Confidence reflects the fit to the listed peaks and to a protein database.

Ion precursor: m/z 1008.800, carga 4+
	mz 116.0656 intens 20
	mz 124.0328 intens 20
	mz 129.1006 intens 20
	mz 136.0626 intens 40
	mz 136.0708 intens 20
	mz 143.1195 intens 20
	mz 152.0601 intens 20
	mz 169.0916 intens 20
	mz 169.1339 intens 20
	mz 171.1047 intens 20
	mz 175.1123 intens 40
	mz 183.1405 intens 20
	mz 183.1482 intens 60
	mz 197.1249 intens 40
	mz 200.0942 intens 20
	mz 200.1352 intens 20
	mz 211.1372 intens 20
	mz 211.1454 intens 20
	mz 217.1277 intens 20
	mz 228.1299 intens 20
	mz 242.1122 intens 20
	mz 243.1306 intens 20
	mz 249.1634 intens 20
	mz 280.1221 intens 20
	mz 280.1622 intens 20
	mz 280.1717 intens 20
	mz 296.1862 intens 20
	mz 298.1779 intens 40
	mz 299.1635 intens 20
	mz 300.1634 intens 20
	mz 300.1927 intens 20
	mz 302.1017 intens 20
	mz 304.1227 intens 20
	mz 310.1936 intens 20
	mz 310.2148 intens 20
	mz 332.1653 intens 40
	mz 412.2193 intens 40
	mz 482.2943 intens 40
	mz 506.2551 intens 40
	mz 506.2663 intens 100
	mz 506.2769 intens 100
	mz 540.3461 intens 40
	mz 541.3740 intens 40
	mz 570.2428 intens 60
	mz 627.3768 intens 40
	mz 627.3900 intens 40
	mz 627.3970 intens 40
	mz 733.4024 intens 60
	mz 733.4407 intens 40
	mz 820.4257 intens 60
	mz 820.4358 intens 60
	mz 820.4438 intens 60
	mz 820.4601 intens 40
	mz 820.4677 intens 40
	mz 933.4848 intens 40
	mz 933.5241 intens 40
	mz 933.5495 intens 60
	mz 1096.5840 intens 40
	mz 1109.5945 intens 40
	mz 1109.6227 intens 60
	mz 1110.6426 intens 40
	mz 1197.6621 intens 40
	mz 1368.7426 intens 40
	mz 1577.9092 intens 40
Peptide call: KAQVISPVNGDPFVGM(+15.99)LETPVTSAPIVATYLSNLPAYR (60%); alternatively something unlisted (40%)
Observed mass: 4031.171 Da
Peak labels:
- internal-ISP, 298.1779
- internal-VIS, 300.1927
- internal-PIV, 310.2148
- internal-SNLP, 412.2193
- y4+, 506.2769
- b5+, 540.3461
- b6+, 627.3768
- y6+, 733.4024
- b16-NH3++, 820.4257
- y7+, 820.4358
- y8+, 933.5241
- y9+, 1096.5840
- b11+, 1109.5945

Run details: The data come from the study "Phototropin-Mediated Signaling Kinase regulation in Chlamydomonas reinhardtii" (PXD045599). Source species: Chlamydomonas reinhardtii. The proteins were cleaved with trypsin. MS instrument: TripleTOF 5600.